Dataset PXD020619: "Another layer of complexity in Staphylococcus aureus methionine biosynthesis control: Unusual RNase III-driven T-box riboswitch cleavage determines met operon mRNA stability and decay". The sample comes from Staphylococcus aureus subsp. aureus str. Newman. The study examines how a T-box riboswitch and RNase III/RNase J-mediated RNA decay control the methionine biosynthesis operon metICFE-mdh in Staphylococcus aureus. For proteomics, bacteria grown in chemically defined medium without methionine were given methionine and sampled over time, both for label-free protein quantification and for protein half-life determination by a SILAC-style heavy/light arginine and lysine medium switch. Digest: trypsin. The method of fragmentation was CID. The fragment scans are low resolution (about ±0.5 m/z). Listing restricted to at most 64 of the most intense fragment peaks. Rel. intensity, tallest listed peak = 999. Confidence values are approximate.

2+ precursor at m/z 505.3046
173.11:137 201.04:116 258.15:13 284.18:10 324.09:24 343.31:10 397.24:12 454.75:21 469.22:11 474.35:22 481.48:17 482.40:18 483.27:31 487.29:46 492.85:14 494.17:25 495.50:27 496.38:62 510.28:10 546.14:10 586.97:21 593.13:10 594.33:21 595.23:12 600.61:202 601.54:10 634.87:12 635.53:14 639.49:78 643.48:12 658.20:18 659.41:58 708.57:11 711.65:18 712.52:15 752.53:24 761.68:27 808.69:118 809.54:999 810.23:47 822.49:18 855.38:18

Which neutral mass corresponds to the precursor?
With 1.00728 as the proton mass, (m/z − 1.00728) × 2 = 1008.595 Da.

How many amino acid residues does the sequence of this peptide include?
It has 9 residues.

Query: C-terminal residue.
K, that is, lysine.

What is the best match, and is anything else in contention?
TVGLELLEK(+8)
Match confidence: 99%

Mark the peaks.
[(809.54, "y7"), (173.11, "a2"), (201.04, "b2"), (639.49, "y5"), (496.38, "p-H2O 2+"), (483.27, "b5-NH3"), (752.53, "y6"), (454.75, "y8 2+")]

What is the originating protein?
Aminomethyltransferase (gcvT, A6QH81), residues 285 to 293.

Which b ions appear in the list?
b2.

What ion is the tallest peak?
The ion at m/z 809.54 is y7, corresponding to the last 7 residues (GLELLEK), charge 1+.

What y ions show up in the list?
y5, y6, y7 and y8.